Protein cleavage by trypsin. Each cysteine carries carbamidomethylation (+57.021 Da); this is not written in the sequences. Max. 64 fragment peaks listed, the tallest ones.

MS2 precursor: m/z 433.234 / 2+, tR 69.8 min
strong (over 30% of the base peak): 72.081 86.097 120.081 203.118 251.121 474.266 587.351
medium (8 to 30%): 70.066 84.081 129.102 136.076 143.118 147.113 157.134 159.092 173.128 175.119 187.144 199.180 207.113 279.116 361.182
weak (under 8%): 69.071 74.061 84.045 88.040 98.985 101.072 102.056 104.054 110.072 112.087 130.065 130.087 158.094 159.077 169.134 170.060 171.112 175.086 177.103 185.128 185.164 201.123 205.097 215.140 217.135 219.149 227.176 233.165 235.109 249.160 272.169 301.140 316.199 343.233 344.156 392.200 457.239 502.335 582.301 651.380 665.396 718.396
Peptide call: FMIIGER 98%
Formula: C39H64N10O10S; Matched intensity: 54%; Measured neutral mass: 864.453 Da; Residues whose order the peaks leave open: G5-E6
What each peak is:
175.119  y1 +R
361.182  y3 +GE
474.266  y4 +I
587.351  y5 +I
718.396  y6 +M
279.116  b2 +FM
392.200  b3 +I
158.094  y1-NH3
344.156  y3-NH3
457.239  y4-NH3
251.121  a2
143.118  internal IG-CO
171.112  internal IG
199.180  internal II-CO
227.176  internal II
84.045  imm. E-H2O
86.097  imm. L/I
102.056  imm. E
104.054  imm. M
112.087  imm. R-NH3
120.081  imm. F